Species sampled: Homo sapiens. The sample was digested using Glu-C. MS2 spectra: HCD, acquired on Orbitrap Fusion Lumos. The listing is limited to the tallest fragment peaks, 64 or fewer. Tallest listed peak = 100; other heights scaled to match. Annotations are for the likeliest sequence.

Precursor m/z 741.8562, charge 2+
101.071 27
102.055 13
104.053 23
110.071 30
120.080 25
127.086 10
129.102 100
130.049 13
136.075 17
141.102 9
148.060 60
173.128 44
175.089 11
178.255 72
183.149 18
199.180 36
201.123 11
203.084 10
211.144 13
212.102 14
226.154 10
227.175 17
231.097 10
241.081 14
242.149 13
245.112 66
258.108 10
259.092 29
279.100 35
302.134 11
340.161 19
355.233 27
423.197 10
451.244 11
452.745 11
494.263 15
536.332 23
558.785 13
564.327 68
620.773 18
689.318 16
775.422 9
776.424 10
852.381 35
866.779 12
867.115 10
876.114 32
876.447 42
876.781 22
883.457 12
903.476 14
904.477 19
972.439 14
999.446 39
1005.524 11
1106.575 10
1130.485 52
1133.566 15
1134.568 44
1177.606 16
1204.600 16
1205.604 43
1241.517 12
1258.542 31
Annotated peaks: y1 at 148.060; y2 at 279.100; b3 at 451.244; b4 at 564.327; b6 at 775.422; b7 at 903.476; b9 at 1133.566; b10 at 1204.600; y1-H2O at 130.049; a4 at 536.332; int TEA at 302.134; int PNQ at 340.161; imm(Q) at 101.071; imm(E) at 102.055; imm(M) at 104.053; imm(F) at 120.080
Proposed peptide: FRFIPNQTEAME (99%)
Mods: none
Mass error: +0.4 ppm
Share of listed intensity explained: 25%
Bond coverage: 7 of 11
Protein match: Band 4.1-like protein 4B (EPB41L4B, Q9H329)
Location: 229-240
Taxon: Homo sapiens
Observed mass: 1481.698 Da
Stretches of unproven order: F1-F3, P5-N6, T8-E9